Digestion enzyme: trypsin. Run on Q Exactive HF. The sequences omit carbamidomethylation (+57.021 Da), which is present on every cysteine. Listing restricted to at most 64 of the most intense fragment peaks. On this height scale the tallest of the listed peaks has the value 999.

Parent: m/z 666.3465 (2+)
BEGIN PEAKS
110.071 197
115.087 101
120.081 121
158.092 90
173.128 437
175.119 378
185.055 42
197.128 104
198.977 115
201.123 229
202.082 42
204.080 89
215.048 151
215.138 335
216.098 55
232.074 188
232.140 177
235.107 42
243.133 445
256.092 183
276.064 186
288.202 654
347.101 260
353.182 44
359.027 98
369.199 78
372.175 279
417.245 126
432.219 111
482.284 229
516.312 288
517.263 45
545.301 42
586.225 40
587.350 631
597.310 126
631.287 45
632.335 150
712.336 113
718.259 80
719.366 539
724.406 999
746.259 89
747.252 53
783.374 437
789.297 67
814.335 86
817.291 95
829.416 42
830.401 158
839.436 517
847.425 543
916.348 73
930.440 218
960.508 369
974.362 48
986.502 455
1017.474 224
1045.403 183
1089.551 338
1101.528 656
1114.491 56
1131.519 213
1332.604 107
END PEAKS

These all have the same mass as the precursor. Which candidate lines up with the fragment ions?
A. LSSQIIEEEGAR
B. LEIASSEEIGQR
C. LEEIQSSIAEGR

Best fit: C
Matched b and y ion counts: 3 for A, 3 for B and 11 for C.

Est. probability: 0.90
Fragment assignments: 175.119 -> y1 | 232.140 -> y2 | 432.219 -> y4 | 545.301 -> y5 | 632.335 -> y6 | 719.366 -> y7 | 847.425 -> y8 | 960.508 -> y9 | 1089.551 -> y10 | 243.133 -> b2 | 372.175 -> b3 | 158.092 -> y1-NH3 | 829.416 -> y8-H2O | 830.401 -> y8-NH3 | 215.138 -> a2
Probable second peptide in the scan: ACDFDHAVELR/2 at m/z 666.80, with 232.074 -> b2 | 288.202 -> y2 | 347.101 -> b3 | 417.245 -> y3 | 516.312 -> y4 | 587.350 -> y5 | 724.406 -> y6 | 746.259 -> b6 | 817.291 -> b7 | 839.436 -> y7 | 986.502 -> y8 | 1045.403 -> b9 | 1101.528 -> y9